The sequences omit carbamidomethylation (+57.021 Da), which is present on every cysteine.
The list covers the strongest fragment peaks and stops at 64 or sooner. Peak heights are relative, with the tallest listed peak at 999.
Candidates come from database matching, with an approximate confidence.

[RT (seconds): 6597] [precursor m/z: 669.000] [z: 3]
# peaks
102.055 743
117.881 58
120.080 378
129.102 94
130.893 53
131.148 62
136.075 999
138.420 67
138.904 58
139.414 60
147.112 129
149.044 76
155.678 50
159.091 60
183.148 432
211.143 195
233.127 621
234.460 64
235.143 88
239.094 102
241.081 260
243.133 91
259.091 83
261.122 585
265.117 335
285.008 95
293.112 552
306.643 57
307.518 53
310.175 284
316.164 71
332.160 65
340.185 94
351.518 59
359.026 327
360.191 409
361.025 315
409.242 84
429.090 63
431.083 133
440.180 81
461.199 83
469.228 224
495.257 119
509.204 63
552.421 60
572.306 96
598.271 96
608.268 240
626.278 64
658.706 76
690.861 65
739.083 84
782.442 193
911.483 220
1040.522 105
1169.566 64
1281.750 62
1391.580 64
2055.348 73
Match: YEFSVPLEEEIPYVYK - 0.99
Explained intensity: 53%
Backbone bonds with an ion: 11 of 15
Interpreted peaks: 147.112 = y1; 310.175 = y2; 409.242 = y3; 572.306 = y4; 782.442 = y6; 911.483 = y7; 1040.522 = y8; 1169.566 = y9; 293.112 = b2; 440.180 = b3; 626.278 = b5; 129.102 = y1-H2O; 509.204 = b4-H2O; 608.268 = b5-H2O; 265.117 = a2; 340.185 = int PLE; 360.191 = int PYV; 469.228 = int PLEE; 598.271 = int PLEEE; 102.055 = E immonium; 120.080 = F immonium; 136.075 = Y immonium

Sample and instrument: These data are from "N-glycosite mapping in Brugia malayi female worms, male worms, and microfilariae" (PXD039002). This sample is of Brugia malayi origin. Experimental condition: material: whole worms; time: adult female; treatment: PNGase F deglycosylation in 18O water; extract: total tryptic peptides (no enrichment). The digestion used trypsin. Recorded with HCD fragmentation (instrument: Q Exactive).